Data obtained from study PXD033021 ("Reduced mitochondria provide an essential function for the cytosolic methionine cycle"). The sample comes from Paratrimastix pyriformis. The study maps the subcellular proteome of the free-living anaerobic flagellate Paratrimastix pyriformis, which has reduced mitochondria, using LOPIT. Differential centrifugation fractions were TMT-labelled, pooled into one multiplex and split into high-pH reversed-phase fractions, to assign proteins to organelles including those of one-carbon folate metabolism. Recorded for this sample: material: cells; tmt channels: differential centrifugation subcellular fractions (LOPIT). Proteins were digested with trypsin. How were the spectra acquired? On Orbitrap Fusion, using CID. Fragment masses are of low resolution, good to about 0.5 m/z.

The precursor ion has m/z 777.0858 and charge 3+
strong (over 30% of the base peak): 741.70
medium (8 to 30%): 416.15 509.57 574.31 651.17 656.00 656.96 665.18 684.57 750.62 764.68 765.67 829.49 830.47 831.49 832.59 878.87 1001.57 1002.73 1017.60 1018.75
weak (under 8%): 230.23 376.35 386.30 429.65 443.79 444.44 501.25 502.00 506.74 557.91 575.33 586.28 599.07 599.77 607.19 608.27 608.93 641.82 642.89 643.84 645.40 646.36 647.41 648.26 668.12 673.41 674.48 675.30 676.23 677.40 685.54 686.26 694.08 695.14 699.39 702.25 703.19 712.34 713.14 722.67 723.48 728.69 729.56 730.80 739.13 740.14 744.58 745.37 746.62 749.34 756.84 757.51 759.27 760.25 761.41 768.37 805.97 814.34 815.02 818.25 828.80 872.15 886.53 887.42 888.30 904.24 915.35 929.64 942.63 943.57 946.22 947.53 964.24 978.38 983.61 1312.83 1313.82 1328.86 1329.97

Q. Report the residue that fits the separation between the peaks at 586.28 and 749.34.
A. The residue mass of tyrosine (Y) is 163.06, which matches the gap of 163.06.

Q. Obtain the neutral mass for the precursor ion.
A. 2328.236 Da, where the mass equals 3 times (m/z − 1.00728).

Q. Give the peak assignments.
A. 376.35 y1, 416.15 b1, 509.57 b6++, 574.31 y3, 575.33 y3 iso1, 586.28 b3, 656.00 b9-H2O++, 656.96 y10++, 665.18 b9++, 684.57 y4-H2O, 685.54 y4-H2O iso1, 749.34 b4, 878.87 b13++, 1001.57 y7, 1002.73 y7 iso1, 1017.60 b6, 1018.75 b6 iso1, 1312.83 y10, 1313.82 y10 iso1, 1328.86 b9, 1329.97 b9 iso1

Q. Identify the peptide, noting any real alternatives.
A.
1. (tmt)-WAVYHMPTLPSDQPTK(tmt) (prob. 99%)